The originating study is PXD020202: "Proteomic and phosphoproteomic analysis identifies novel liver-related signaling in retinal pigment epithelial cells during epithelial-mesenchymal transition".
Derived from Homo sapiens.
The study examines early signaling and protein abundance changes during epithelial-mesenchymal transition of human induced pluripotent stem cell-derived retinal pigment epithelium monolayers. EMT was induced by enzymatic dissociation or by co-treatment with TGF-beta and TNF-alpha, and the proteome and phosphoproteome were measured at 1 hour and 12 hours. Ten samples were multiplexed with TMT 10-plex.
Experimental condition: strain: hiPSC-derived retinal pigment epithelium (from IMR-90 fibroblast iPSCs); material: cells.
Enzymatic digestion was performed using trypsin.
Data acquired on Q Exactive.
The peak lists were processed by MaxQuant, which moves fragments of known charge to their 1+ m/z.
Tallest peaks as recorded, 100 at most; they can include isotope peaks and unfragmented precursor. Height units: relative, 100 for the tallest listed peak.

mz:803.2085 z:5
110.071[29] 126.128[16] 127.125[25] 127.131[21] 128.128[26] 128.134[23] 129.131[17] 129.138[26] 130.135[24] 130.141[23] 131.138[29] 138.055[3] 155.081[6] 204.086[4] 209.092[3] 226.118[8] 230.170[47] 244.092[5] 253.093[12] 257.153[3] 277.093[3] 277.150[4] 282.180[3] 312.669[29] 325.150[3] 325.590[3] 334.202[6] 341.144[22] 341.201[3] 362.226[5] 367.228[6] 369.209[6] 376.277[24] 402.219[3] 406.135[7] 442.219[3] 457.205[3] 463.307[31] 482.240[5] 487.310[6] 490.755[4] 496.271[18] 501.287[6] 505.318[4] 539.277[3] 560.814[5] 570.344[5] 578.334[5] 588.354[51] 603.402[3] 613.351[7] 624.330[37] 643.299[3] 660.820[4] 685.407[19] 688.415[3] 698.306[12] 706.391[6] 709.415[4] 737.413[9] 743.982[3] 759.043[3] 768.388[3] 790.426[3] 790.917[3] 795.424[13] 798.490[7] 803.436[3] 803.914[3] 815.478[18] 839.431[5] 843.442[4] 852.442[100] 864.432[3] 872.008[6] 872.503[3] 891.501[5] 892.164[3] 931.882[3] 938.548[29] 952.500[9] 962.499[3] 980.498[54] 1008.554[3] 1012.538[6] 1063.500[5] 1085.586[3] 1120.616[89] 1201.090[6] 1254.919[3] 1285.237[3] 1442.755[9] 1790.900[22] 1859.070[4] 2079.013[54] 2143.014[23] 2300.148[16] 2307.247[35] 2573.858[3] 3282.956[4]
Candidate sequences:
* (tmt)-TVGTPIASVPGSTNTGTVPGSEK(tmt)DSDSM(ox)ETEEK(tmt) | 60%
Precursor neutral mass: 4011.006 Da
Fragment annotation:
  126.13 reporter
  127.13 reporter
  127.13 reporter
  128.13 reporter
  128.13 reporter
  129.13 reporter
  129.14 reporter
  130.14 reporter
  130.14 reporter
  131.14 reporter
  230.17 intact tag
  376.28 y1
  487.31 b3
  505.32 y2
  570.34 b4-H2O
  588.35 b4
  685.41 b5
  798.49 b6
  938.55 b8-H2O
  1063.50 y15-NH3++
  2079.01 y15-CH4SO
  2143.01 y15